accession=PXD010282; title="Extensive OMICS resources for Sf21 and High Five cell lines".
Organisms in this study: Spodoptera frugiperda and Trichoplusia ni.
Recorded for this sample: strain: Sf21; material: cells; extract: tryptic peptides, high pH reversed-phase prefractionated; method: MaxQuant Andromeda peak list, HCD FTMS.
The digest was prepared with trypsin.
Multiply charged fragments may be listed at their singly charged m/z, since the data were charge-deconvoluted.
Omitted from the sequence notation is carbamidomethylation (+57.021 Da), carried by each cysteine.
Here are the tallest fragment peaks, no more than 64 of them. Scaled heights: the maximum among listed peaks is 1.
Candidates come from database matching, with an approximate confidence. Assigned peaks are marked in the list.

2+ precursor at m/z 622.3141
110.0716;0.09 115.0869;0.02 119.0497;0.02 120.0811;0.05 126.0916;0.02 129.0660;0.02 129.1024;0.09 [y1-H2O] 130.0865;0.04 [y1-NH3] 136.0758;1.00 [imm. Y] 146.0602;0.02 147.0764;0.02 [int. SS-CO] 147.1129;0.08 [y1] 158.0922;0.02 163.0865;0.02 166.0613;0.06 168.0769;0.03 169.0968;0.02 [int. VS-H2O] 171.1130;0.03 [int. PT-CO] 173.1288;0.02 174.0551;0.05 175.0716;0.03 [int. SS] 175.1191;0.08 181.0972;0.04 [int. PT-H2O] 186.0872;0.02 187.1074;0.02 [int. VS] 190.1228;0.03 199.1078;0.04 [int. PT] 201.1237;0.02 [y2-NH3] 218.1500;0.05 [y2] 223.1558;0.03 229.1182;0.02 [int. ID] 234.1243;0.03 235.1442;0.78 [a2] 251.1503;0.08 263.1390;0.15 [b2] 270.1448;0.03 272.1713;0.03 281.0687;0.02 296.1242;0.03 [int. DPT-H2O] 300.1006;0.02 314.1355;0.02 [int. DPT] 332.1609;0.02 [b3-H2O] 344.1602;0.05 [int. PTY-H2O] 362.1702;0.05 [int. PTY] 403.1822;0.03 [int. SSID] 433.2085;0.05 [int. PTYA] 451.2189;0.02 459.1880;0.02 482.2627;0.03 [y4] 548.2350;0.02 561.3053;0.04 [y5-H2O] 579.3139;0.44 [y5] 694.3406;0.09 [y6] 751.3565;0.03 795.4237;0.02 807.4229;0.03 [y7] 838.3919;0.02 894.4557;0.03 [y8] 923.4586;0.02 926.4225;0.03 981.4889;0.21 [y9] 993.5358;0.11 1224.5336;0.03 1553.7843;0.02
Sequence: YVSSIDPTYAK [0.99]
Mods: none
Formula: C57H86N12O19
Monoisotopic mass: 1242.6132 Da
Cleavages seen: 8 of 10
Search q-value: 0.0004
Precursor neutral mass: 1242.614 Da
Peptide ends: one end was not made by the enzyme